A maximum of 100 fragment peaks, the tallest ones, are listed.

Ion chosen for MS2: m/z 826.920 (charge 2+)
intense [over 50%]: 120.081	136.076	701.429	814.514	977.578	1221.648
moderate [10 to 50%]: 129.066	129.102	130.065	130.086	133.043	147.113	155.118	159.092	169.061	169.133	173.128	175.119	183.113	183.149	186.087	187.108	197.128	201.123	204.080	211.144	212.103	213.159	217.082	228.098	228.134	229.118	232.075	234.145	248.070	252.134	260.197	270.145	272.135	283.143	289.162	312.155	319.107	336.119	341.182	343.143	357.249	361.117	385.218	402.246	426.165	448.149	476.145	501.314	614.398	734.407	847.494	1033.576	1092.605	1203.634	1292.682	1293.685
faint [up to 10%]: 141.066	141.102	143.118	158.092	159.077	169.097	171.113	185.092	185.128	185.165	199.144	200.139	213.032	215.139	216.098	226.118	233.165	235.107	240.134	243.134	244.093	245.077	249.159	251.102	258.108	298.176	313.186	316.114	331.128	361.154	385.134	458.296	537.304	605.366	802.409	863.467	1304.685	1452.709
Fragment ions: imm Y = 136.076 | y6 = 701.429 | y10 = 1221.648 | y7 = 814.514 | y8 = 977.578 | y3 = 402.246 | y9 = 1092.605 | imm C(cam) = 133.043 | y11 M+1 = 1293.685 | y11 = 1292.682 | y1 = 175.119 | b3-H2O = 343.143 | b2 = 201.123 | y4 = 501.314 | y2 = 289.162 | y5 = 614.398 | int(C[+57.0215]A-CO) = 204.080 | int(C[+57.0215]A) = 232.075 | int(C[+57.0215]AE) = 361.117 | a2 = 173.128 | int(C[+57.0215]AED) = 476.145 | b2-H2O = 183.113 | int(LV) = 213.159 | int(SC[+57.0215]) = 248.070 | int(LN) = 228.134 | y2-NH3 = 272.135 | int(ED-CO) = 217.082 | y3-NH3 = 385.218 | y10-H2O = 1203.634 | int(SC[+57.0215]A) = 319.107 | int(SC[+57.0215]AE) = 448.149 | int(LN-CO) = 200.139 | int(LV-CO) = 185.165 | b3 = 361.154 | y12 = 1452.709 | int(ED) = 245.077 | y1-NH3 = 158.092 | int(AED) = 316.114
What it could be: {"LSC[+57.0215]AEDYLSLVLNR": "99%"}
Molecular formula: C71H117N19O24S; Monoisotopic mass: 1651.8240 Da; Matched intensity: 56%; Observed mass: 1651.825 Da

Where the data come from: Protease used: trypsin. These are HCD spectra acquired on Q Exactive.